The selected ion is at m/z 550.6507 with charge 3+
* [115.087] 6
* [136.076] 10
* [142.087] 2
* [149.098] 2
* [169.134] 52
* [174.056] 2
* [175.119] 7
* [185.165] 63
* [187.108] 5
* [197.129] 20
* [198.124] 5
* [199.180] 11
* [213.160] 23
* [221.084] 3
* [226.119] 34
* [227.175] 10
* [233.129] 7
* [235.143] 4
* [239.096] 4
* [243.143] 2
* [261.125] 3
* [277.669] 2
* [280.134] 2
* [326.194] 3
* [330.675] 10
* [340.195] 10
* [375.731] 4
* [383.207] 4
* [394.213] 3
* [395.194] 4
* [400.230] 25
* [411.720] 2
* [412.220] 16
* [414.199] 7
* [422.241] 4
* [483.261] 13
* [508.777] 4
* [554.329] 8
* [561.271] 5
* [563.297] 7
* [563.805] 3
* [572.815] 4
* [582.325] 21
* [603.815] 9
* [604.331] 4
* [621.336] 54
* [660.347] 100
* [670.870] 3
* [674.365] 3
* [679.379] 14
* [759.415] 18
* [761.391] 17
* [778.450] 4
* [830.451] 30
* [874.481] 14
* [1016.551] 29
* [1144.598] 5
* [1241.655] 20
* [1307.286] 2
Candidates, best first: {"VLPVPQK(cm)AVPYPQR": 0.75}
Peaks accounted for:
| m/z | ion |
|---|---|
| 136.076 | Imm-Y |
| 169.134 | internal PV-CO |
| 175.119 | y1 |
| 185.165 | a2 |
| 197.129 | internal PV |
| 198.124 | internal PQ-CO |
| 213.160 | b2 |
| 226.119 | internal PQ |
| 233.129 | internal PY-CO |
| 261.125 | internal PY |
| 330.675 | y5++ |
| 383.207 | y3-NH3 |
| 400.230 | y3 |
| 412.220 | internal PQK(cm) |
| 422.241 | internal PVPQ |
| 508.777 | y8++ |
| 563.297 | y4 |
| 572.815 | y9++ |
| 582.325 | internal PQK(cm)AV |
| 621.336 | y10++ |
| 660.347 | y5 |
| 670.870 | y11++ |
| 679.379 | internal PVPQK(cm)A |
| 759.415 | y6 |
| 830.451 | y7 |
| 1016.551 | y8 |
| 1144.598 | y9 |
| 1241.655 | y10 |

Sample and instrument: Sampled organism(s): Homo sapiens. Recorded for this sample: material: laser-microdissected kidney biopsy tissue (FFPE); clinical group: idiopathic nephrotic syndrome. Digestion was done with trypsin. The instrument in this experiment was Orbitrap Exploris 480; ions were fragmented by HCD.